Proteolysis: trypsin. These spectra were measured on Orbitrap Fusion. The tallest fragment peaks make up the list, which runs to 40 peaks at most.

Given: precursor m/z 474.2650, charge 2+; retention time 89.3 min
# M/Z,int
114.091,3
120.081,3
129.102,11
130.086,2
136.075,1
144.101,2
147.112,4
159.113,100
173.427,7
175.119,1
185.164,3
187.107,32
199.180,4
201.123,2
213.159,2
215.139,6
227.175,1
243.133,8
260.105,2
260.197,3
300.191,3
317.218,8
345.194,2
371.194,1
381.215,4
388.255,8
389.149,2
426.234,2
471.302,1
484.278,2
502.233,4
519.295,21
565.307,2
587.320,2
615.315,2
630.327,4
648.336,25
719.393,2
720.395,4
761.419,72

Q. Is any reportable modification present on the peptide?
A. Nope.

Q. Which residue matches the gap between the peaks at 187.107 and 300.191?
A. The separation is 113.084, consistent with leucine or isoleucine (L/I) at residue mass 113.084.

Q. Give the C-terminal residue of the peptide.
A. Lysine, i.e. K.

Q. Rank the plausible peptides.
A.
1) SVLEMAGIK, 99%

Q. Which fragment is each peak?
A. 159.113 (a2), 761.419 (y7), 187.107 (b2), 648.336 (y6), 519.295 (y5), 129.102 (y1-H2O), 317.218 (y3), 388.255 (y4), 243.133 (internal LE), 215.139 (internal LE-CO), 147.112 (y1), 381.215 (y7²⁺), 630.327 (y6-H2O), 185.164 (internal VL-CO), 260.197 (y2), 300.191 (b3), 130.086 (y1-NH3), 260.105 (internal MAG), 389.149 (internal EMAG), 213.159 (internal VL)

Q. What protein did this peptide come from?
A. Small ribosomal subunit protein uS5 (rpsE, A0A3E2V8H6, Enterocloster citroniae), residues 116 to 124; the same sequence is also encoded elsewhere (other genes: 1).

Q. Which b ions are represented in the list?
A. b2 and b3.

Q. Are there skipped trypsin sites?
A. None.

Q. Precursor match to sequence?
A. Theoretical m/z 474.2652; mass error -0.3 ppm.